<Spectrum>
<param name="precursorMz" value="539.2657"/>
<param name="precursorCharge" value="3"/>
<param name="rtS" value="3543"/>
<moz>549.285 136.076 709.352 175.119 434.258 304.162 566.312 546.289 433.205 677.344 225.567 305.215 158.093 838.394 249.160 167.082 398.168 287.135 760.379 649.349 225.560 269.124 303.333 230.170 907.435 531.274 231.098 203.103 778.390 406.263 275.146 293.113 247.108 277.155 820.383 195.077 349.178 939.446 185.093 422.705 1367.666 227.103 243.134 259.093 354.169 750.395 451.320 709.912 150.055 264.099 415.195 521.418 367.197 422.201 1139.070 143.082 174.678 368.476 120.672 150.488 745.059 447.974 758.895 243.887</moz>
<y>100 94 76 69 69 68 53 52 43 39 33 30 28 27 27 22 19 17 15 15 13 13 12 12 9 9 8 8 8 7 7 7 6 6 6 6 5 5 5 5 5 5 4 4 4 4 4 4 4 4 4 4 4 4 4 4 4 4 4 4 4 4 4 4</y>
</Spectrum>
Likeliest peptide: (+304.21)-EDQTEYLEER, near certain, 99%
Formula: C62[13C]7H107N15[15N]2O27
Mass error: +3.4 ppm
Measured neutral mass: 1614.775 Da
Fragment ions: 175.119 -> y1, 304.162 -> y2, 433.205 -> y3, 546.289 -> y4, 709.352 -> y5, 838.394 -> y6, 939.446 -> y7, 434.258 -> b1, 549.285 -> b2, 677.344 -> b3, 778.390 -> b4, 907.435 -> b5, 158.093 -> y1-NH3, 287.135 -> y2-NH3, 415.195 -> y3-H2O, 820.383 -> y6-H2O, 531.274 -> b2-H2O, 760.379 -> b4-H2O, 406.263 -> a1, 649.349 -> a3, 750.395 -> a4, 203.103 -> int(TE-CO), 231.098 -> int(TE), 243.134 -> int(LE), 249.160 -> int(YL-CO), 259.093 -> int(EE), 277.155 -> int(YL), 293.113 -> int(EY), 136.076 -> Imm-Y, 305.215 -> cleaved tag

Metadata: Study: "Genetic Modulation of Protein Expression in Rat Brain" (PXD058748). Organism(s): Rattus norvegicus. Experimental condition: material: whole brain. Proteolysis: trypsin. Mass spectrometer: Orbitrap Fusion. Fragmentation method: HCD.